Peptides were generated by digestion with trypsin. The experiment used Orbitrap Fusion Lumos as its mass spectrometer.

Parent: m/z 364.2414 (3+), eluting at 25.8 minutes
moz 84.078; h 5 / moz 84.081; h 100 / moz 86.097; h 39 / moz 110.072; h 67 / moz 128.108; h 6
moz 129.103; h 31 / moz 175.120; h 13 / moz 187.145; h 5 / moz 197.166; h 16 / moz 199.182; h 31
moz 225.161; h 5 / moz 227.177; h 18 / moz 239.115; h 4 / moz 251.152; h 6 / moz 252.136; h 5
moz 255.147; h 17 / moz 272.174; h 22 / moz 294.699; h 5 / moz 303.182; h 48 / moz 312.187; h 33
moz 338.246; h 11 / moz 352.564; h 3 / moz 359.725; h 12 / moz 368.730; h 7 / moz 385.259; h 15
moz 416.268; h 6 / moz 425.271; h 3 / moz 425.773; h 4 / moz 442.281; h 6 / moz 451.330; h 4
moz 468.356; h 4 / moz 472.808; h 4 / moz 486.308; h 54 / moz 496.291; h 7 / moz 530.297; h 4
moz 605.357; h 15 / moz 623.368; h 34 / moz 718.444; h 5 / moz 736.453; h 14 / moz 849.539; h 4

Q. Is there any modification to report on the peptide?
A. Negative.

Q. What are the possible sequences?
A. KILIHTLPR
Probability: 0.99

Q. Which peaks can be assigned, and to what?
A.
immonium K-NH3: 84.081
immonium L/I: 86.097
immonium H: 110.072
y1: 175.120
int. IL-CO: 199.182
b2-NH3: 225.161
int. IL: 227.177
int. HT: 239.115
int. IH: 251.152
y2-NH3: 255.147
y2: 272.174
b5-NH3++: 294.699
y5-H2O++: 303.182
y5++: 312.187
b3-NH3: 338.246
y6-H2O++: 359.725
y6++: 368.730
y3: 385.259
y7-H2O++: 416.268
y7++: 425.271
b4-NH3: 451.330
b4: 468.356
y8-H2O++: 472.808
y4: 486.308
y5-H2O: 605.357
y5: 623.368
y6-H2O: 718.444
y6: 736.453
y7: 849.539